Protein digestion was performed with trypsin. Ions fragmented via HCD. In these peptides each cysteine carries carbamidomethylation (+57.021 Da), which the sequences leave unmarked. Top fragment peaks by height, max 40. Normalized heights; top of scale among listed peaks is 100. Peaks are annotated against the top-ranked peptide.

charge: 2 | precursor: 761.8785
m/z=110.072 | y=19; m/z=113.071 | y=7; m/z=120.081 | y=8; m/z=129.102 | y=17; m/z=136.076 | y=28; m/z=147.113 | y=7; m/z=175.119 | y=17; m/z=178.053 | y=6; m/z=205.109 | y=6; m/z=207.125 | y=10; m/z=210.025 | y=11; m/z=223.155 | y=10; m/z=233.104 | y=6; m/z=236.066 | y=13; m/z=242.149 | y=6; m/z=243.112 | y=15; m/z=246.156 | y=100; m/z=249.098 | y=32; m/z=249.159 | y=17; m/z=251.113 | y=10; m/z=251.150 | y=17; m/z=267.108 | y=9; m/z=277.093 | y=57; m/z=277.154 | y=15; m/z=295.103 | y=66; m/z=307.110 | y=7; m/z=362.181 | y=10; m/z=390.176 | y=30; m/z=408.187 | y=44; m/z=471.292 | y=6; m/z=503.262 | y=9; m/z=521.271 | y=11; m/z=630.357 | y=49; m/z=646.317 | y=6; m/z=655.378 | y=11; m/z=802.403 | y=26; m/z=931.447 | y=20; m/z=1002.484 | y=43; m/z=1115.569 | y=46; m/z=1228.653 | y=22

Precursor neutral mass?
The m/z less the proton mass (1.00728), all multiplied by 2, is 1521.742 Da.

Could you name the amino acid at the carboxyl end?
R, arginine.

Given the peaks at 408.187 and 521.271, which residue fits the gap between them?
With a residue mass of 113.084, leucine or isoleucine (L/I) matches the gap of 113.084.

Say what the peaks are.
175.12,y1 +R
246.16,y2 +A
630.36,y6
802.40,y8 +GD
931.45,y9 +E
1002.48,y10 +A
1115.57,y11 +L
1228.65,y12 +L
295.10,b2 +(+42.01)-DH
408.19,b3 +L
521.27,b4 +L
277.09,b2-H2O
390.18,b3-H2O
503.26,b4-H2O
267.11,a2
223.16,int HL-CO
251.15,int HL
110.07,immonium H

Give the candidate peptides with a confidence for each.
* (+42.01)-DHLLAEGDGVLDAR - firm

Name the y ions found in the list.
y1, y2, y6, y8, y9, y10, y11 and y12.

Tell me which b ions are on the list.
b2, b3 and b4.

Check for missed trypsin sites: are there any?
No missed sites.